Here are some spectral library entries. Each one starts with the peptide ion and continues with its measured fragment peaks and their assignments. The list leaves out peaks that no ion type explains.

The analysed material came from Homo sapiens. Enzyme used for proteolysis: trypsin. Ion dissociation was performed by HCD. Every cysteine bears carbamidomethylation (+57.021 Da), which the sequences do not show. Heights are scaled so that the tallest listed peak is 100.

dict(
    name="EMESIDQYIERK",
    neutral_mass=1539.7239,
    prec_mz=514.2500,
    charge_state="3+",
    mz_array=[101.07, 102.06, 104.05, 129.10, 130.09, 136.08, 147.11, 173.13, 183.11, 189.09, 199.07, 201.12, 217.08, 229.12, 233.10, 243.08, 244.09, 261.09, 303.21, 316.15, 357.18, 372.12, 407.16, 409.73, 410.22, 414.25, 418.74, 432.26, 444.21, 476.25, 532.79, 545.34, 576.31, 631.82, 640.83, 708.41, 836.46, 933.48, 934.47, 951.49, 1064.58],
    intensity_array=[21, 65, 20, 27, 14, 66, 20, 90, 9, 10, 25, 32, 17, 13, 42, 34, 36, 13, 34, 8, 6, 9, 7, 19, 40, 6, 15, 47, 9, 55, 23, 77, 40, 28, 15, 98, 50, 9, 15, 100, 10],
    ann=["immonium Q", "a1", "immonium M", "y1-H2O", "y1-NH3", "immonium Y", "y1", "internal-SI-CO", "internal-SI-H2O", "internal-ES-CO", "internal-ES-H2O", "internal-SI", "internal-ES", "internal-ID", "a2", "b2-H2O", "internal-DQ", "b2", "y2", "internal-SID", "internal-IDQ", "b3-H2O", "internal-DQY", "y6-H2O 2+", "y6-NH3 2+", "y3-H2O", "y6 2+", "y3", "internal-SIDQ", "y7 2+", "y8 2+", "y4", "y9 2+", "y10-H2O 2+", "y10 2+", "y5", "y6", "y7-H2O", "y7-NH3", "y7", "y8"]
)
Assignment confidence: very strong, 99%

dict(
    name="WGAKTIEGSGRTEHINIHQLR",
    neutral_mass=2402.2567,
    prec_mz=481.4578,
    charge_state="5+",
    mz_array=[175.12, 187.14, 197.13, 200.14, 215.14, 228.13, 257.16, 266.12, 277.16, 288.20, 333.71, 358.21, 390.73, 399.23, 416.26, 426.21, 447.27, 515.80, 527.26, 539.96, 544.29, 553.32, 582.97, 620.66, 622.34, 654.35, 666.41, 697.05, 747.37, 780.45, 800.92, 801.42, 809.43, 864.94, 865.44, 873.95, 893.53, 930.49],
    intensity_array=[43, 66, 11, 24, 21, 6, 5, 5, 33, 16, 6, 6, 16, 6, 53, 34, 17, 11, 51, 77, 11, 100, 69, 23, 6, 24, 43, 5, 12, 93, 6, 6, 43, 16, 21, 78, 19, 14],
    ann=["y1", "internal-TI-CO", "internal-TI-H2O", "internal-AK", "internal-TI", "internal-IN", "internal-GAK", "internal-HQ", "y4 2+", "y2", "y5 2+", "internal-GAKT", "y6 2+", "y3-NH3", "y3", "b4-NH3", "y7 2+", "y8 2+", "b5-NH3", "y14 3+", "b5", "y4", "y15 3+", "y16 3+", "y10-NH3 2+", "y17 3+", "y5", "y18 3+", "b14-NH3 2+", "y6", "y14-NH3 2+", "y14-NH3 2+ M+1", "y14 2+", "y15-H2O 2+", "y15-NH3 2+", "y15 2+", "y7", "y16 2+"]
)
Assignment confidence: very strong, 99%

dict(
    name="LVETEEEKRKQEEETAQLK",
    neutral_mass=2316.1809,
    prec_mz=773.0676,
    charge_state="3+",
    mz_array=[101.07, 102.06, 129.10, 130.09, 147.11, 185.17, 213.16, 231.10, 258.14, 260.20, 342.20, 388.26, 459.29, 560.34, 659.34, 680.37, 685.87, 702.35, 735.37, 744.41, 767.06, 808.94, 809.44, 812.37, 814.90, 818.43, 873.45, 879.43, 929.96, 937.98, 947.47, 965.48, 988.50, 1020.99, 1029.50, 1044.02, 1044.52, 1053.02, 1086.05, 1086.55, 1102.56],
    intensity_array=[21, 6, 30, 12, 28, 100, 51, 4, 4, 14, 7, 4, 4, 5, 14, 7, 4, 35, 24, 12, 14, 6, 9, 4, 5, 4, 20, 4, 4, 19, 5, 12, 46, 4, 21, 19, 27, 97, 8, 16, 11],
    ann=["immonium Q", "immonium E", "y1-H2O", "y1-NH3", "y1", "a2", "b2", "internal-ET", "internal-EK", "y2", "b3", "y3", "y4", "y5", "y16 3+", "y11 2+", "b11 2+", "y17 3+", "y18 3+", "y12 2+", "parent-H2O 3+", "y13 2+", "y13 2+ M+1", "b7-H2O", "b13 2+", "y7", "y14 2+", "b14 2+", "b15 2+", "y15 2+", "y8", "b16 2+", "y16 2+", "b17-NH3 2+", "b17 2+", "y17-H2O 2+", "y17-NH3 2+", "y17 2+", "b18 2+", "b18 2+ M+1", "y18 2+"]
)
Assignment confidence: very strong, 99%

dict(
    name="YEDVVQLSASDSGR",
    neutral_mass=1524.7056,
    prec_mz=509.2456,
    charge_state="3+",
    mz_array=[131.08, 136.08, 158.09, 159.08, 173.13, 175.12, 183.11, 187.11, 201.12, 203.07, 215.10, 228.14, 245.08, 252.12, 265.12, 293.11, 302.15, 314.17, 319.17, 327.20, 331.15, 344.15, 408.14, 434.20, 443.22, 451.72, 479.22, 503.22, 507.21, 521.23, 574.26, 578.29, 592.27, 606.28, 661.29, 679.30, 734.34, 774.37, 792.39, 902.43, 903.42],
    intensity_array=[9, 40, 6, 8, 2, 9, 5, 11, 4, 2, 9, 10, 3, 2, 20, 20, 5, 7, 56, 2, 5, 9, 36, 25, 9, 7, 24, 2, 39, 74, 4, 8, 69, 29, 13, 100, 19, 11, 37, 5, 6],
    ann=["internal-SA-CO", "immonium Y", "y1-NH3", "internal-SA", "internal-LS-CO", "y1", "internal-LS-H2O", "internal-DV-CO", "internal-LS", "internal-SD", "internal-DV", "internal-VQ", "internal-ED", "y5-H2O 2+", "a2", "b2", "y3-NH3", "internal-DVV", "y3", "internal-VVQ", "y7-H2O 2+", "internal-EDV", "b3", "y4", "internal-EDVV", "y9-H2O 2+", "a4", "y5-H2O", "b4", "y5", "y6-H2O", "a5", "y6", "b5", "y7-H2O", "y7", "b6", "y8-H2O", "y8", "y9-H2O", "y9-NH3"]
)
Assignment confidence: very strong, 99%